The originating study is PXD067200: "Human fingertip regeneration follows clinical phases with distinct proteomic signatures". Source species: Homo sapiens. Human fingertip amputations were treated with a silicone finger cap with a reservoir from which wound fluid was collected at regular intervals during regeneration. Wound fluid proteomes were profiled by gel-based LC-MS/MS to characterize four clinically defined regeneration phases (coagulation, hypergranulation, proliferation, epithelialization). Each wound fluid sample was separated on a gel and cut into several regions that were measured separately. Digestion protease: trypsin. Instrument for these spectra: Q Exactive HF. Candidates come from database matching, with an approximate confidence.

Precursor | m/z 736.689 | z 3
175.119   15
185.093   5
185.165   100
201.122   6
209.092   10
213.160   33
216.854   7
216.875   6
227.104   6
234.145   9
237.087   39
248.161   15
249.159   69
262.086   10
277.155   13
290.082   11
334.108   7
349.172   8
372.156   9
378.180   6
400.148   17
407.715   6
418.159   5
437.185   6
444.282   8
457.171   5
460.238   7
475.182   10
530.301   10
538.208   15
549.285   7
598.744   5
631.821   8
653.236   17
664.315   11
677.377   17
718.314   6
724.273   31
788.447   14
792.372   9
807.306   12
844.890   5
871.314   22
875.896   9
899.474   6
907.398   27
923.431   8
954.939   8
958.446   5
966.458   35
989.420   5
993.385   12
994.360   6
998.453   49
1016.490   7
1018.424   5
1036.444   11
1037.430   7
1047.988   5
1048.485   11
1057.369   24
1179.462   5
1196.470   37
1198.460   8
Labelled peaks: 175.119 = y1 +R; 530.301 = y5; 677.377 = y6 +F; 407.715 = y7^2 +H; 631.821 = y10^2 +REY; 875.896 = y14^2; 954.939 = y16^2 +SA; 998.453 = y17^2 +S; 1047.988 = y18^2 +V; 213.160 = b2 +IV; 966.458 = y17-CH4SO^2; 923.431 = b16-H2O^2; 185.165 = a2; 1048.485 = y18^2 13C
Putative peptide: IVSSAM(+15.99)EPDREYHFGQAVR (0.99)
Mods: oxidation on M6
Elemental formula: C95H146N28O31S
Calculated monoisotopic mass: 2207.0430 Da
Explained intensity: 34%
Protein: Complement factor H (CFH, P08603)
Location: 157-175
Taxon: Homo sapiens
Neutral mass: 2207.045 Da